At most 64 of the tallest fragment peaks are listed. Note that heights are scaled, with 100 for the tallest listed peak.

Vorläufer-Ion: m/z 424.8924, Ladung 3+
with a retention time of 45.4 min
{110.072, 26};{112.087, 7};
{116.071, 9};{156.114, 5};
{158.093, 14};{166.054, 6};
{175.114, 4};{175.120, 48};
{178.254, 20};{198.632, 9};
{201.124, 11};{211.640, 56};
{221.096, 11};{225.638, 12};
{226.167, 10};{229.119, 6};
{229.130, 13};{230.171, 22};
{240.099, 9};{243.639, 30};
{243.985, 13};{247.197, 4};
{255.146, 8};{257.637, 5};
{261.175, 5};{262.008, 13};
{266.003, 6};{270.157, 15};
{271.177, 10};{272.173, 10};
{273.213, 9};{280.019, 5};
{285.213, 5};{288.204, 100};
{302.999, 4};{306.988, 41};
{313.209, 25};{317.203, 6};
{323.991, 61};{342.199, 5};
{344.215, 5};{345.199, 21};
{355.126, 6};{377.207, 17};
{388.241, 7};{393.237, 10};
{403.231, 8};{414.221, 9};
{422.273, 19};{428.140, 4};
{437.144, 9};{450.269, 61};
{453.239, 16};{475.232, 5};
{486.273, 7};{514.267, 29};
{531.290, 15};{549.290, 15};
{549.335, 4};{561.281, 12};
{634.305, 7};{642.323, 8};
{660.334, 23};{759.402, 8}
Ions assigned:
  110.072 imm(H)
  112.087 imm(R-NH3)
  158.093 y1-NH3
  175.120 y1
  230.171 tag ion
  257.637 b2^2
  271.177 y2-NH3
  288.204 y2
  377.207 b1
  403.231 y3
  450.269 b2-CH4SO
  486.273 a2
  514.267 b2
  531.290 y4
  549.335 b3-CH4SO
  642.323 y5-H2O
  660.334 y5
  759.402 y6
Candidates:
* (tmt)-M(ox)HVEQDIR, probability 0.99
Precursor mass error: +4.6 ppm; Intensity explained: 41%; Cleavages seen: 7 of 7; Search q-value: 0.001; Protein match: IstB domain protein ATP-binding protein (Dhaf_2785, B8FX90); Precursor neutral mass: 1271.655 Da; Residues the ladder does not order: none

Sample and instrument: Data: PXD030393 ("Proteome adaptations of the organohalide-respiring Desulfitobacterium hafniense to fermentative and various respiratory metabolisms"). In terms of species, the sample is from Desulfitobacterium hafniense DCB-2. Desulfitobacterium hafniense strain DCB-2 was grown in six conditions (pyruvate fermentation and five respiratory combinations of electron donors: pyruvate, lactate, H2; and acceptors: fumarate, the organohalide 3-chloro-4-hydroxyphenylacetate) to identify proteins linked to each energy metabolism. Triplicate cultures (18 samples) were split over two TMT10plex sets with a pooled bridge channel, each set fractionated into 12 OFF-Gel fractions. Experimental condition: strain: DCB-2; material: cells; extract: OFF-Gel peptide fraction; fraction: 04. Digestion protease: trypsin. Acquired on Orbitrap Fusion Lumos with HCD.